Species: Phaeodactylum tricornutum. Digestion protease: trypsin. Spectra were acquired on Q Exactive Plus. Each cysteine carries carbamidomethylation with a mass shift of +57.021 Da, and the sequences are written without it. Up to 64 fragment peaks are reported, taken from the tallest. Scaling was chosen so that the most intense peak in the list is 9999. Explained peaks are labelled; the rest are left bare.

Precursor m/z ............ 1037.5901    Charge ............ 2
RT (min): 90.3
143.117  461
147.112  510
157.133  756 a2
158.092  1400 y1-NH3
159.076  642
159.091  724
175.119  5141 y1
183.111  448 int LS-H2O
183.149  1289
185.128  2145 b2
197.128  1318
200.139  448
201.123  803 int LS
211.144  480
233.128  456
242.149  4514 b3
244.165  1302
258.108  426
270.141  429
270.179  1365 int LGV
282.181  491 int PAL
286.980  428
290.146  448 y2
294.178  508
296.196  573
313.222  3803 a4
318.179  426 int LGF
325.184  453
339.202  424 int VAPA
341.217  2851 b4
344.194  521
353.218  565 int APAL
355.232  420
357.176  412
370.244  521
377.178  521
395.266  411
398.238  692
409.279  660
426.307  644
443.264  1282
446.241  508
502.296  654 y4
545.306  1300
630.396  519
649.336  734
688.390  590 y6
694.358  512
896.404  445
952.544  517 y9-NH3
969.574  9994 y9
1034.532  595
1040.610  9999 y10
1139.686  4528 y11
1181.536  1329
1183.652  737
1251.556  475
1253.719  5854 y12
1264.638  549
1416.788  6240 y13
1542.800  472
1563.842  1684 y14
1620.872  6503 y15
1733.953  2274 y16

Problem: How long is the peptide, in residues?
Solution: It contains 20 residues.

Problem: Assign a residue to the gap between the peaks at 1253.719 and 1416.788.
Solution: For a gap of 163.069, the match is tyrosine (Y), with residue mass 163.063.

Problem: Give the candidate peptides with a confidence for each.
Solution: ALGVLGFYNVAPALSVVLDR (prob. 99%)

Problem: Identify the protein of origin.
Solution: Potassium channel domain-containing protein (PHATRDRAFT_46302, B7G0S1), residues 136 to 155.

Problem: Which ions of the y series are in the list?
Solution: y1, y2, y4, y6, y9, y10, y11, y12, y13, y14, y15 and y16.

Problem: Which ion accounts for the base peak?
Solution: The annotation at m/z 1040.610 is y10, which stands for the last 10 residues (APALSVVLDR), charge 1+.